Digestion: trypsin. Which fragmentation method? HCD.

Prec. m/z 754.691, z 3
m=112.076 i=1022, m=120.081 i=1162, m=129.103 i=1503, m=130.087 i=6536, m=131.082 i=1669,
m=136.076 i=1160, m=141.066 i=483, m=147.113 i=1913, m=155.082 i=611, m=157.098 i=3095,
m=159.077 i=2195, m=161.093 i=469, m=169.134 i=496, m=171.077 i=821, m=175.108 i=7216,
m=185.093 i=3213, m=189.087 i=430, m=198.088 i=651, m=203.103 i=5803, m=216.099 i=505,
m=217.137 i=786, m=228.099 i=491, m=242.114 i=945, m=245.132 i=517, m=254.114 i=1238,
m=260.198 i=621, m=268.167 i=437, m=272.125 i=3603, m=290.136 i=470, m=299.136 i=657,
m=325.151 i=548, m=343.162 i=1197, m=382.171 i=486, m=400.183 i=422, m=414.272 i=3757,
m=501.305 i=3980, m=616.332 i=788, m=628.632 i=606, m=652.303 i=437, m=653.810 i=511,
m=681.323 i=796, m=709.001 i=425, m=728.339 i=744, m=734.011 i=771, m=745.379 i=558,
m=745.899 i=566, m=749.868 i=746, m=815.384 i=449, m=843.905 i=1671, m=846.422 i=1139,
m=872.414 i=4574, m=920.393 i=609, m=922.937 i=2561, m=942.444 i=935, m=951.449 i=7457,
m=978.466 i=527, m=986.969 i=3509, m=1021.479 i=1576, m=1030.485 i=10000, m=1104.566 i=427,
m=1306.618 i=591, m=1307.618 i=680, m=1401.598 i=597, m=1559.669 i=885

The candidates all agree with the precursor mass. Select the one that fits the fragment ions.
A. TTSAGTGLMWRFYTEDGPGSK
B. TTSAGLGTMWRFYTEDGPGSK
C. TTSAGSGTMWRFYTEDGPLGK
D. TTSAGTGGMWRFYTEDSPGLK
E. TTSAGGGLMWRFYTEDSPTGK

D, which is TTSAGTGGMWRFYTEDSPGLK. Counting the matched b and y ions gives 9 for A, 7 for B, 8 for C, 16 for D and 8 for E.

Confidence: 0.99
Explained peaks: [(120.08, "imm F"), (129.10, "y1-H2O"), (130.09, "y1-NH3"), (131.08, "SA-CO internal"), (136.08, "imm Y"), (141.07, "SA-H2O internal"), (147.11, "y1"), (155.08, "PG internal"), (159.08, "SA internal"), (161.09, "TS-CO internal"), (171.08, "TS-H2O internal"), (175.11, "a2"), (185.09, "b2-H2O"), (189.09, "TS internal"), (198.09, "SAG-H2O internal"), (203.10, "b2"), (216.10, "SAG internal"), (242.11, "SPG internal"), (260.20, "y2"), (268.17, "PGL internal"), (272.13, "b3-H2O"), (290.14, "b3"), (343.16, "b4-H2O"), (400.18, "b5-H2O"), (414.27, "y4"), (501.31, "y5"), (616.33, "y6"), (745.38, "y7"), (749.87, "y12 2+"), (843.91, "y14 2+"), (846.42, "y8"), (872.41, "y15 2+"), (922.94, "y16 2+"), (942.44, "y17-H2O 2+"), (951.45, "y17 2+"), (986.97, "y18 2+"), (1021.48, "y19-H2O 2+"), (1030.49, "y19 2+")]